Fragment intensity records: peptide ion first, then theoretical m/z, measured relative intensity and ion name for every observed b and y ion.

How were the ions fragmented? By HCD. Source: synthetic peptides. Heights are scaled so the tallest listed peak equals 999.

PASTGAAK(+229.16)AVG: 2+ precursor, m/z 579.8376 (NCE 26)
169.097 = 300 b2
256.129 = 260 b3
357.177 = 100 b4
414.198 = 60 b5
457.269 = 490 b8++
485.235 = 140 b6
492.787 = 879 b9++
495.793 = 100 y9++
542.322 = 999 b10++
556.273 = 80 b7
603.403 = 250 y4
674.440 = 340 y5
745.477 = 260 y6
802.498 = 569 y7
903.546 = 280 y8
990.578 = 689 y9
1061.615 = 170 y10